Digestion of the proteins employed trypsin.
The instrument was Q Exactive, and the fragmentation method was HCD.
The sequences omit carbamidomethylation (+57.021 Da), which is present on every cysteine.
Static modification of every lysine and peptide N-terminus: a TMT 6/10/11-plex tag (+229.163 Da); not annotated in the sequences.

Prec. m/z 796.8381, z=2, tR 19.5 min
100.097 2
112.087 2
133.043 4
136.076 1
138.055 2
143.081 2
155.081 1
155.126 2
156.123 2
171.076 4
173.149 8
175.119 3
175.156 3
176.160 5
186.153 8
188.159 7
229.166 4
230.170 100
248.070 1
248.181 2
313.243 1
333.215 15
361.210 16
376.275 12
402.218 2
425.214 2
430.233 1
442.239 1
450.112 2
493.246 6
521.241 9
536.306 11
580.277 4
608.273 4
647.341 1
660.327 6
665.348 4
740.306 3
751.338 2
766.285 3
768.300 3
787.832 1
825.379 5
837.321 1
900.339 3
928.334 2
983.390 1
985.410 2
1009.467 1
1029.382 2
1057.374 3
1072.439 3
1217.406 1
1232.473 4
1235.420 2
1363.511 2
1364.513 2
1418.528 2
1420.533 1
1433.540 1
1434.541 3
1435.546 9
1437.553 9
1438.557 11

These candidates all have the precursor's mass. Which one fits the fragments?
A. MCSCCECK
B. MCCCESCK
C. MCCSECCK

MCSCCECK, labeled A. Ion matches (b and y): 14 for A, 8 for B and 10 for C.

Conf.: 99%
Annotated peaks: immonium C(cam) = 133.043 | whole tag = 230.170 | a1 = 333.215 | b1 = 361.210 | y1 = 376.275 | CCE internal = 450.112 | a2 = 493.246 | b2 = 521.241 | y2 = 536.306 | a3 = 580.277 | b3 = 608.273 | y3-H2O = 647.341 | y3 = 665.348 | a4 = 740.306 | b4 = 768.300 | prec-H2O²⁺ = 787.832 | y4 = 825.379 | a5 = 900.339 | b5 = 928.334 | y5 = 985.410 | a6 = 1029.382 | b6 = 1057.374 | y6 = 1072.439 | b7 = 1217.406 | y7 = 1232.473